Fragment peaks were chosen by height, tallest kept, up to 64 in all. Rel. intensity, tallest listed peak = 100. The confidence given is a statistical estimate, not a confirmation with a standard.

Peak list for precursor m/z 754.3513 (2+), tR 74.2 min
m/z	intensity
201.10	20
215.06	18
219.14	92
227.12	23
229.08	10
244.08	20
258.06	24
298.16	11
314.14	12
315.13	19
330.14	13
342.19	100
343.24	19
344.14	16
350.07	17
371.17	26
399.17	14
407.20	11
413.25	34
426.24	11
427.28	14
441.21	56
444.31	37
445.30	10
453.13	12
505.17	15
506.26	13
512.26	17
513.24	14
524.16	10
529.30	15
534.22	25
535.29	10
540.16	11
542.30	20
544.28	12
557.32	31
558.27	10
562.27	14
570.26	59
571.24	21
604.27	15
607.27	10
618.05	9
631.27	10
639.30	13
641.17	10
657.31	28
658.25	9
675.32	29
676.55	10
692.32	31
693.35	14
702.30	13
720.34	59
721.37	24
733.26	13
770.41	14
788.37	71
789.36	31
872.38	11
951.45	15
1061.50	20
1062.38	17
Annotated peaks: y2+ 219.14; y5+ 562.27; y7+ 788.37; y8+ 951.45; b2+ 244.08; b3+ 315.13; b4+ 444.31; b5+ 557.32; b6+ 720.34; b9+ 1061.50; y2-H2O+ 201.10; y3-H2O+ 330.14; y5-H2O+ 544.28; y7-H2O+ 770.41; b4-H2O+ 426.24; b6-H2O+ 702.30; a5+ 529.30; b4+ 13C 445.30; b5+ 13C 558.27; b6+ 13C 721.37; y7+ 13C 789.36; b9+ 13C 1062.38
Possible peptides:
* WGAELYPEDVESL - very strong
Formula: C69H98N14O24
Theoretical neutral mass: 1506.6878 Da
Error: +0.1 ppm
Backbone bonds with an ion: 8 of 12
Measured neutral mass: 1506.688 Da
Termini: one end was not made by the enzyme
Order taken from the database: W1-G2, P7-E8, V10-E11, S12-L13

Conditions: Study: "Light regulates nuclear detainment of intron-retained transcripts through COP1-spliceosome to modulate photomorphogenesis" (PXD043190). The sample under study is from Arabidopsis thaliana. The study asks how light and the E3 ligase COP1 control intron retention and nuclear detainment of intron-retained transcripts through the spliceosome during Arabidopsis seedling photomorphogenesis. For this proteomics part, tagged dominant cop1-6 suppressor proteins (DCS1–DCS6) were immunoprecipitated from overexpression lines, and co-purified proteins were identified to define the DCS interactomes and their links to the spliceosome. Sample details: genotype: DCS6 overexpression (YFP tag); treatment: immunoprecipitation bait DCS6 (YFP tag). The digest was prepared with trypsin. Fragmentation was carried out by HCD, with Orbitrap Fusion as the instrument. Expect fragment mass errors of up to 0.5 m/z.